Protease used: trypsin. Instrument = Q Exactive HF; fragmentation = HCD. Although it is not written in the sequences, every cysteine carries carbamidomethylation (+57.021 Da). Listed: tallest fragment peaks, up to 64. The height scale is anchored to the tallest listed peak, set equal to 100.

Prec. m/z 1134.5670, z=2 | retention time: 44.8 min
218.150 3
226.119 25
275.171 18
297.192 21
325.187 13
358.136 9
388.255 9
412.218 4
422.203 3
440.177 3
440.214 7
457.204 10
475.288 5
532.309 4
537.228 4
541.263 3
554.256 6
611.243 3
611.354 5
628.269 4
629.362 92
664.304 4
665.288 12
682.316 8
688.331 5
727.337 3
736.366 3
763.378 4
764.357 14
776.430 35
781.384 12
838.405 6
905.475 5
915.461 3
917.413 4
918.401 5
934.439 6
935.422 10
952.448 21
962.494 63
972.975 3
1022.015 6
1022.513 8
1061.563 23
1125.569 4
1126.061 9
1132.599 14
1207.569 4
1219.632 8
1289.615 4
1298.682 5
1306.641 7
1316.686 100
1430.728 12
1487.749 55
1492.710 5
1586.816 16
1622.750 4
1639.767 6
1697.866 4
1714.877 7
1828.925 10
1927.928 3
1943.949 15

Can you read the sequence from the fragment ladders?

Since the precursor at m/z 1134.5670 has charge 2+, its neutral mass is 2267.119 Da.

y ladder as read from the C-terminus, with water plus a proton (19.018) as the base:
y2 218.150: +199.132 = possibly A + K (order not shown)
y3 275.171: +57.021 = G
y4 388.255: +113.084 = L/I
y5 475.288: +87.033 = S
y6 532.309: +57.021 = G
y7 629.362: +97.053 = P
y8 776.430: +147.068 = F
y9 905.475: +129.045 = E
y10 962.494: +57.019 = G
y11 1061.563: +99.069 = V
y12 1132.599: +71.036 = A
y13 1219.632: +87.033 = S
y14 1316.686: +97.054 = P
y15 1430.728: +114.042 = N
y16 1487.749: +57.021 = G
y17 1586.816: +99.067 = V
y18 1714.877: +128.061 = Q
y19 1828.925: +114.048 = N
y20 1943.949: +115.024 = tentatively D
Whole peptide (MH+) minus the last y ion: 324.18 = an unassigned stretch

b series from the N-terminal end, starting value H+ (1.007):
b? 226.119: +225.112 = possibly P + Q (order not shown)
b? 325.187: +99.068 = V
b? 440.214: +115.027 = tentatively D
b? 554.256: +114.042 = N
b? 682.316: +128.060 = Q
b? 781.384: +99.068 = V
b? 838.405: +57.021 = G
b? 952.448: +114.043 = N
b? 1207.569: +255.121 = an unassigned stretch
b? 1306.641: +99.072 = V
b? 1492.710: +186.069 = possibly W, or A + D, or E + G (order not shown)
b? 1639.767: +147.057 = F

Together the steps give [225.112 Da]V[115.027 Da]NQVGNPSAVGEFPGSLG[199.132 Da], with each open stretch written as its mass. L = Leu or Ile.

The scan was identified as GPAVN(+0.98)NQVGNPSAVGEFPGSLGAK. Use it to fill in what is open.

Gap 225.112 -> GPA (225.111)
Gap 115.027 -> N(+0.98) (115.027)
Gap 199.132 -> AK (199.132)
Its calculated mass is 2267.118 Da, and the precursor gives 2267.119.

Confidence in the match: 98%
Annotated peaks:
218.150  y2
275.171  y3
388.255  y4
475.288  y5
532.309  y6
629.362  y7
776.430  y8
905.475  y9
962.494  y10
1061.563  y11
1132.599  y12
1219.632  y13
1316.686  y14
1430.728  y15
1487.749  y16
1586.816  y17
1714.877  y18
1828.925  y19
1943.949  y20
1022.015  y21++
226.119  b3
325.187  b4
440.214  b5
554.256  b6
682.316  b7
781.384  b8
838.405  b9
952.448  b10
1207.569  b13
1306.641  b14
1492.710  b16
1639.767  b17
611.354  y7-H2O
1298.682  y14-H2O
422.203  b5-H2O
537.228  b6-NH3
664.304  b7-H2O
665.288  b7-NH3
763.378  b8-H2O
764.357  b8-NH3
934.439  b10-H2O
935.422  b10-NH3
1289.615  b14-NH3
1622.750  b17-NH3
297.192  a4
412.218  a5
1125.569  p-H2O++
1126.061  p-NH3++
358.136  int(N(+0.98)NQ)
457.204  int(VN(+0.98)NQ)
541.263  int(PSAVGE)
1022.513  y21++ 13C